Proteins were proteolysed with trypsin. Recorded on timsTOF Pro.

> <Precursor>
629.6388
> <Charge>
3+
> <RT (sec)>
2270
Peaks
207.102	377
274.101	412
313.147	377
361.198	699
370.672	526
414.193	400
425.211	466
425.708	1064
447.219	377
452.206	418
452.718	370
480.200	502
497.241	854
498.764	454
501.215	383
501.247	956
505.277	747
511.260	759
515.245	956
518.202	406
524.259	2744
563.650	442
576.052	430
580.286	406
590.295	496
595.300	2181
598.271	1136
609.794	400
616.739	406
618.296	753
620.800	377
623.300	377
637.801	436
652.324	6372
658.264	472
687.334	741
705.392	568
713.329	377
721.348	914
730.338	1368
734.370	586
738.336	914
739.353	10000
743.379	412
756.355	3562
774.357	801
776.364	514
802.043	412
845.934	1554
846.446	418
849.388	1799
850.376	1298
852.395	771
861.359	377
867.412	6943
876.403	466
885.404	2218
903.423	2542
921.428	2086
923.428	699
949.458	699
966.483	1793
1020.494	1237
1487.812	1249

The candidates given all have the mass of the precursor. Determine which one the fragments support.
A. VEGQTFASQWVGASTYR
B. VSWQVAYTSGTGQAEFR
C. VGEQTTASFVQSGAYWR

It's C: VGEQTTASFVQSGAYWR.

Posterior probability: 99%
Fragment matches:
y2	361.198
y3	524.259
y4	595.300
y5	652.324
y6	739.353
y7	867.412
y8	966.483
b4	414.193
b5	515.245
b7	687.334
b8	774.357
b9	921.428
b10	1020.494
y6-H2O	721.348
y7-H2O	849.388
y7-NH3	850.376
y7-H2O++	425.211
y8-NH3	949.458
y16-H2O++	885.404
b5-H2O	497.241
b8-H2O	756.355
b9-H2O	903.423